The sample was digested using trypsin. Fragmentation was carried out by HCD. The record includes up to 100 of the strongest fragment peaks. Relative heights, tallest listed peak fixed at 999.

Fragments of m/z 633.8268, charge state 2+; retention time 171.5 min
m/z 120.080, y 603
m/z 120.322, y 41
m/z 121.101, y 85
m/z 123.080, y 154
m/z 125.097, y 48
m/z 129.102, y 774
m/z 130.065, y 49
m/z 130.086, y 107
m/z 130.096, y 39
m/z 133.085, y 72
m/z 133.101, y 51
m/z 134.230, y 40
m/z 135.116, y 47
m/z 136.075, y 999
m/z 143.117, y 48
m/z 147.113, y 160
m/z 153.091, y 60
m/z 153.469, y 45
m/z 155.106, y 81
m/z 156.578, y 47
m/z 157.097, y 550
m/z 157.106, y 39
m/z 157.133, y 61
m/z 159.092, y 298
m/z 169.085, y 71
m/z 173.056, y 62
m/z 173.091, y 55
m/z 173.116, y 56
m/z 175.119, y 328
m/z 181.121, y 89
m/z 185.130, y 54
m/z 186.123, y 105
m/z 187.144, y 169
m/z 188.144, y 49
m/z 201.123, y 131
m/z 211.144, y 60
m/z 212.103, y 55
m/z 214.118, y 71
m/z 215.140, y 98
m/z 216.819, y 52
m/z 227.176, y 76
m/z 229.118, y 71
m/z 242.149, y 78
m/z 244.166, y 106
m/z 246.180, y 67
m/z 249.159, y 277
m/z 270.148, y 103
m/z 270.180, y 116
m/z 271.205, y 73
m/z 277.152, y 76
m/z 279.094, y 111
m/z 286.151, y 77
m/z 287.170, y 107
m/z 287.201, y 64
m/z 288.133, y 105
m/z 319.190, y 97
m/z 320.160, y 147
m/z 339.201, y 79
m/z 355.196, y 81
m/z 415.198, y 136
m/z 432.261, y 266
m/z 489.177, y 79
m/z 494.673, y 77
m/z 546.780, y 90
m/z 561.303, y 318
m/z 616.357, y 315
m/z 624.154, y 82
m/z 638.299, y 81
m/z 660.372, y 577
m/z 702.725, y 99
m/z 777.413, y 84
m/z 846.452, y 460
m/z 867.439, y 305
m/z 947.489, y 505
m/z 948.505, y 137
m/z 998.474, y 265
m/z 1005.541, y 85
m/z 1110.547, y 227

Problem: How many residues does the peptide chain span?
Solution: It has 9 residues.

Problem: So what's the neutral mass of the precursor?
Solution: 1265.639 Da, i.e. (m/z − 1.00728) × 2.

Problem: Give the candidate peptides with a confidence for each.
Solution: (+43.01)-LYTWVEWVK
Est. probability: 99%
Other candidates: nothing close

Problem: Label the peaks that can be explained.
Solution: 129.102 a1, 130.086 y1-NH3, 136.075 imm(Y), 147.113 y1, 157.097 b1, 159.092 imm(W), 201.123 internal VE-CO, 229.118 internal VE, 246.180 y2, 288.133 internal TW, 320.160 b2, 415.198 internal WVE, 432.261 y3, 546.780 y8-H2O 2+, 561.303 y4, 660.372 y5, 846.452 y6, 947.489 y7

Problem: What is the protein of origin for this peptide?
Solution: Leucine--tRNA ligase, cytoplasmic (LARS1, Q9P2J5), residues 767 to 775.

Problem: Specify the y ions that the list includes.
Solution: y1, y2, y3, y4, y5, y6 and y7.

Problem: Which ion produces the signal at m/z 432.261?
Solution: m/z 432.261 is y3: the last 3 residues (WVK), charge 1+.